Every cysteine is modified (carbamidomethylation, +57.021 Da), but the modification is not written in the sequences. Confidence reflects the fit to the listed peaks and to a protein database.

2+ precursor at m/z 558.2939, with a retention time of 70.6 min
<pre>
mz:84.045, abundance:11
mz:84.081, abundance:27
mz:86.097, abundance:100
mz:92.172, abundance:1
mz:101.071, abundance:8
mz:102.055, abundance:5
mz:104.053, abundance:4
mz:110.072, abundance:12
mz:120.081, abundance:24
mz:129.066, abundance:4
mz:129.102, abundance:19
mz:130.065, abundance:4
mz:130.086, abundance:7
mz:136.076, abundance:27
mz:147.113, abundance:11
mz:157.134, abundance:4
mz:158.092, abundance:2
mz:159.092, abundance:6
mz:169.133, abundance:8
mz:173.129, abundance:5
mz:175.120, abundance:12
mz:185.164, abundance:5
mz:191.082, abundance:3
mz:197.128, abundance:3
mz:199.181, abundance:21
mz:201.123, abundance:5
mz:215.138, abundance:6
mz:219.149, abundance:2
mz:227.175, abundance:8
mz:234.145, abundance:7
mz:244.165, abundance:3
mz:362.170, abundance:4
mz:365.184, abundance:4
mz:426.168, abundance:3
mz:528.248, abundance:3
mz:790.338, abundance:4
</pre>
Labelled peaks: {"immonium L/I": 86.10, "immonium Y": 136.08, "immonium K-NH3": 84.08, "immonium F": 120.08, "a2": 199.18, "y1-H2O": 129.10, "y1": 147.11, "b2": 227.18, "y2": 234.15, "y1-NH3": 130.09, "immonium M": 104.05, "y6": 790.34, "internal-VFD": 362.17, "y3": 365.18, "internal-FDY": 426.17, "y4": 528.25}
Plausible peptides:
1) LLVFDYMSK (very strong)
Modifications: none; Calculated monoisotopic mass: 1114.5733 Da; Precursor error: -0.0 ppm; Intensity explained: 72%; Neutral mass: 1114.573 Da

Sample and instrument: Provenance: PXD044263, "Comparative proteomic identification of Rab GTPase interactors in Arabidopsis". The sample material stems from Arabidopsis thaliana. Liquid-grown seedling roots treated with NAA; DTSSP crosslinking, microsome solubilisation in CHAPS, anti-GFP magnetic bead co-IP; short SDS-PAGE, in-gel trypsin digestion; C18 nanoLC 60 min gradient, Q Exactive HF, top-12 HCD. The sample: strain: Col-0; material: roots; treatment: naphthyl acetic acid; dose: 5 µM; time: 3 days after treatment (17 days growth); medium: 0.3x Murashige and Skoog, 1% sucrose, liquid; extract: anti-GFP co-immunoprecipitation of crosslinked microsomes. The peptides come from proteins digested with trypsin.